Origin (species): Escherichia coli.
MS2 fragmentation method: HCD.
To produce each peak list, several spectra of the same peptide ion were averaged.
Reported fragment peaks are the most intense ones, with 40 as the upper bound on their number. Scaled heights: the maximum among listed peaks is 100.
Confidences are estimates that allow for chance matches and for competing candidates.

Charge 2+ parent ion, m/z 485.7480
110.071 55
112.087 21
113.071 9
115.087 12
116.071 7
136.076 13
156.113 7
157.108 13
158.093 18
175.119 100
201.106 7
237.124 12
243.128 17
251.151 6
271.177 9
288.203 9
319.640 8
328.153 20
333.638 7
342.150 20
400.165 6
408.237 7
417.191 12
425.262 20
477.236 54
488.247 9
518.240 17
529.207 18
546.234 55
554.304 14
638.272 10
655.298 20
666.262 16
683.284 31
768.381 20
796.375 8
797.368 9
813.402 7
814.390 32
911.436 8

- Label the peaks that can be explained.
  - 175.119: y(1)
- 288.203: y(2)
- 425.262: y(3)
- 554.304: y(4)
- 814.390: y(6)
- 417.191: b(3)
- 546.234: b(4)
- 342.150: b(5)++
- 796.375: b(6)
- 157.108: y(1)-H2O
- 158.093: y(1)-NH3
- 271.177: y(2)-NH3
- 408.237: y(3)-NH3
- 797.368: y(6)-NH3
- 400.165: b(3)-NH3
- 529.207: b(4)-NH3
- 666.262: b(5)-NH3
- 333.638: b(5)-NH3++
- 518.240: a(4)
- 768.381: a(6)
- 477.236: p-NH3++
- 251.151: int. HL
- 110.071: H immonium
- 112.087: R-NH3 immonium

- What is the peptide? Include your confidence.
  #1 RMEEHLR (high)

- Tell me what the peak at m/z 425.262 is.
  At m/z 425.262 the ion is y(3), which denotes the last 3 residues (HLR), charge 1+.

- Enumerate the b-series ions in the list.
  b3, b4, b5 and b6.